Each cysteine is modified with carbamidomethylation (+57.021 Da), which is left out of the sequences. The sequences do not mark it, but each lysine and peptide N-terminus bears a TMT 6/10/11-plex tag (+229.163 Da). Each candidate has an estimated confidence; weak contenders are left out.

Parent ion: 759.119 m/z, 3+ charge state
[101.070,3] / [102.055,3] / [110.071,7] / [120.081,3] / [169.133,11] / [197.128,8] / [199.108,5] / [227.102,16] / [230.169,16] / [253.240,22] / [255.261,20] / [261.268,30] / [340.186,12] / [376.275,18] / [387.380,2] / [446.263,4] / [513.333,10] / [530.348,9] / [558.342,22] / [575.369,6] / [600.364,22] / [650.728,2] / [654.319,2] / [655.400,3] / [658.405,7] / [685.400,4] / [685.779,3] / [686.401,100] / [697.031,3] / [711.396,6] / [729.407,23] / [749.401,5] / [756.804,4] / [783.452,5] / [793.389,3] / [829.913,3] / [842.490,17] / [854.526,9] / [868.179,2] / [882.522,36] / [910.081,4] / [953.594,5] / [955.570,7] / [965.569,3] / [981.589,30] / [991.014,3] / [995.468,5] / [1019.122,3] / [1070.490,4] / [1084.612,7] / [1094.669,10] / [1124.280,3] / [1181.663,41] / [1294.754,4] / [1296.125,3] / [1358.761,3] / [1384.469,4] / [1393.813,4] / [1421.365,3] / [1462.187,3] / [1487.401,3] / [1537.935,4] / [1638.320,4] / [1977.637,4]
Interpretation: TNLQPVVLPEILESHK
Est. probability: 0.99
Next best: -
Mods: only the fixed ones
Formula: C98[13C]8H177N23[15N]2O29
Bonds covered: 13 of 15
Protein match: Dynein heavy chain, axonemal (MGAL_10B002920, A0A8B6BVQ6)
Residues: 447-462
Stretches of unproven order: T1-L3
Interpreted peaks:
b4: 686.401
y8: 1181.663
b6: 882.522
b7: 981.589
y4: 729.407
y3: 600.364
b3: 558.342
y1: 376.275
y5: 842.490
internal-PE: 227.102
intact tag: 230.169
internal-LPE: 340.186
internal-PV-28: 169.133
y2: 513.333
b8: 1094.669
a6: 854.526
a3: 530.348
internal-PV: 197.128
immonium H: 110.071
y7: 1084.612
a4: 658.405
y6: 955.570
y4-18: 711.396
b5: 783.452
a7: 953.594
internal-PE-28: 199.108
y10: 1393.813
y9: 1294.754
immonium E: 102.055
immonium Q: 101.070

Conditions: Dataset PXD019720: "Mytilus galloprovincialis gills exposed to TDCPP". The sample derives from Mytilus galloprovincialis. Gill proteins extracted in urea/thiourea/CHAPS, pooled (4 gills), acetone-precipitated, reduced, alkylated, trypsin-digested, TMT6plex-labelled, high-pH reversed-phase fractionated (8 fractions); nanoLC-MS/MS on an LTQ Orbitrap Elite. Sample conditions: run type: fraction series; material: gills; mixed conditions: control, solvent control (acetone) and TDCPP 10 µg/L at 7 and 28 days; extract: high pH reversed-phase peptide fraction; fraction: fraction 5. The peptides come from proteins digested with trypsin. Note that the instrument was LTQ Orbitrap Elite.